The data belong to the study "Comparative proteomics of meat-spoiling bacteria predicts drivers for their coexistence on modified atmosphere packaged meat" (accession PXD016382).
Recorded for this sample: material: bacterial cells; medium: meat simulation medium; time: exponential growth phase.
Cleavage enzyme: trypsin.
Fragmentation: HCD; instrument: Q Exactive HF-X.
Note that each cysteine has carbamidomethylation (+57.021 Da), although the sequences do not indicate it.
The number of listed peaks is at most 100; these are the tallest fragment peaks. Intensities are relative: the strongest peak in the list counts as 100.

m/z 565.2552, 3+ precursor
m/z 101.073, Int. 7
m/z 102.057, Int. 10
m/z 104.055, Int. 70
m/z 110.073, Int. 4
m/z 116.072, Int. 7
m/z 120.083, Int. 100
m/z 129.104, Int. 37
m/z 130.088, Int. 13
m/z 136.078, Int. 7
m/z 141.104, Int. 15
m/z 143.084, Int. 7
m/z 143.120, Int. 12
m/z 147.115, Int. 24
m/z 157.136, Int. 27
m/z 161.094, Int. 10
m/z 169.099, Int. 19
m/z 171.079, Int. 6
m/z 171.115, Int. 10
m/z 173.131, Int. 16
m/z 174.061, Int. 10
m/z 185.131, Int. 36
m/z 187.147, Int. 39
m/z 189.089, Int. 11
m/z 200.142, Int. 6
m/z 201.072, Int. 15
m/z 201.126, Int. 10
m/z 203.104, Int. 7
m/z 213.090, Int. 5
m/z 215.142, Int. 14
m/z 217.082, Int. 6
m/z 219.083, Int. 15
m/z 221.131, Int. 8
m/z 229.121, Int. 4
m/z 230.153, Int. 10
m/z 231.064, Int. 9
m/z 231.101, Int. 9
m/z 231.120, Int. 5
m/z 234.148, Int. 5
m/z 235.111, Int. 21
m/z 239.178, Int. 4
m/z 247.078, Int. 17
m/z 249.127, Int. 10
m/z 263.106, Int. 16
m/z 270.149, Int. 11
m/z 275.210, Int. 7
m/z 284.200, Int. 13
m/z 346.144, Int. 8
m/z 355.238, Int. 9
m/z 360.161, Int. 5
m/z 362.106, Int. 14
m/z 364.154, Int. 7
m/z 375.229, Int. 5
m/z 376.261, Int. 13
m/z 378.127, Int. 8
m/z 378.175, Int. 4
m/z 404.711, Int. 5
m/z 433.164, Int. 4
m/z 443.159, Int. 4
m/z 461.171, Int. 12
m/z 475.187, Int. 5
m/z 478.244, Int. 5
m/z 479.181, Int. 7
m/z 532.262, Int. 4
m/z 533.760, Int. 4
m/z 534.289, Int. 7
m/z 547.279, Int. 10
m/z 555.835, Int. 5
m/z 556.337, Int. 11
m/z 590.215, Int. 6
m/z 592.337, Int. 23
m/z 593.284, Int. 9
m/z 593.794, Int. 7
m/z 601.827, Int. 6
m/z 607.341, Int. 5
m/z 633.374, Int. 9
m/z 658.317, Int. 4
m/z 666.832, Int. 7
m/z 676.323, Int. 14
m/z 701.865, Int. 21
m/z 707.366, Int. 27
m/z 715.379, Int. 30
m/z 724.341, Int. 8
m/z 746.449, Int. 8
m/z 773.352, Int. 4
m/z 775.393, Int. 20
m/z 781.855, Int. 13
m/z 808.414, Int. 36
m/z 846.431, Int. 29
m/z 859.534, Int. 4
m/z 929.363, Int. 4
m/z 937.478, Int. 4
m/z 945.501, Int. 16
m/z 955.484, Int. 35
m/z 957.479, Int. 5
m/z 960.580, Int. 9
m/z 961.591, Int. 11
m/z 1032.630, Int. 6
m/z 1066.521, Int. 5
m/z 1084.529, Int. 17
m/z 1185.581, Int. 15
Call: MDDFTEFTDSETKK
How sure: 0.99
Not ruled out: -
Modified residues: none | Elemental formula: C72H108N16O29S | Calculated mass: 1692.7189 Da | Precursor mass error: +14.7 ppm | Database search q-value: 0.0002 | Source protein: Uncharacterized protein (RAK27_05670, A0AAW9K785) | Location: 1-14 | Species: Carnobacterium maltaromaticum | Measured neutral mass: 1692.744 Da | Order taken from the database: S10-E11
Fragment ions:
mz,ion
120.083,immonium F
104.055,immonium M
129.104,y1-H2O
808.414,y7
955.484,y8
707.366,y6
147.115,y1
592.337,y5
247.078,b2
1084.529,y9
219.083,a2
1185.581,y10
362.106,b3
781.855,y13^2
130.088,y1-NH3
376.261,y3
102.057,immonium E
346.144,int(DFT-H2O)
724.341,y12^2
666.832,y11^2
275.210,y2
479.181,int(DDFT)
364.154,int(DFT)
1066.521,y9-H2O
404.711,y7^2
478.244,y8^2
533.760,y9-H2O^2
658.317,y11-NH3^2
433.164,int(TDSE)
937.478,y8-H2O
Probably mixed in: ALVAVEGDIDK [z=2] - b2 185.131, b3 284.200, b4 355.238, y3 375.229, y5 547.279, y6 676.323, y7 775.393, y8 846.431, y9 945.501